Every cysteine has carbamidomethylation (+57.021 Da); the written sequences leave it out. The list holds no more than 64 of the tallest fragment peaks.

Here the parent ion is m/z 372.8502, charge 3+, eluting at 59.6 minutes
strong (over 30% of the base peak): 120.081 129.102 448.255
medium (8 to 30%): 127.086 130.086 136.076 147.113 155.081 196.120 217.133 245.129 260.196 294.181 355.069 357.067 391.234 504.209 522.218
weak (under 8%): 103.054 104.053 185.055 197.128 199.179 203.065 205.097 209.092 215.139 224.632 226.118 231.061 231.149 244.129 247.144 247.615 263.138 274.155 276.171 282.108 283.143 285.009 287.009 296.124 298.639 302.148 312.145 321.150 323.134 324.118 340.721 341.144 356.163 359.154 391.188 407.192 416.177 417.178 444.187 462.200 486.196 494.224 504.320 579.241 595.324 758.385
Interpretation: DDKYFGPFK
Certainty: very high
Modifications: none
Precursor error: +0.0 ppm
Explained intensity: 75%
Backbone bonds with an ion: 7 of 8
Source protein: Uncharacterized protein (AXG93_3340s1180, A0A176VTT0)
Species: Marchantia polymorpha
Neutral mass: 1115.529 Da
Annotation: y1 (147.113), y2 (294.181), y3 (391.234), y3^2 (196.120), y4 (448.255), y4^2 (224.632), y5 (595.324), y6 (758.385), b2 (231.061), b3 (359.154), b4 (522.218), y1-H2O (129.102), y1-NH3 (130.086), y2-H2O (276.171), b3-H2O (341.144), b4-H2O (504.209), a2 (203.065), a4 (494.224), internal GP-CO (127.086), internal GP (155.081), internal FG (205.097), internal PF-CO (217.133), internal DK (244.129), internal PF (245.129), internal FGP (302.148), internal DKY (407.192), immonium F (120.081), immonium Y (136.076)

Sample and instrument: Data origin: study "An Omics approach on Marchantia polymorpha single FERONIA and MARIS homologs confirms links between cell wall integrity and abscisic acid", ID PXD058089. The sample was prepared from Marchantia polymorpha. Conditions of this sample: run type: fraction series; material: thallus with rhizoids; pooled conditions: Tak-1, Tak-2, Mpfer-1, Mpmri-1; extract: strong cation exchange fractionation; fraction: SCX fraction 7. Proteins were cut into peptides with trypsin. MS/MS on Q Exactive Plus, fragmentation by HCD.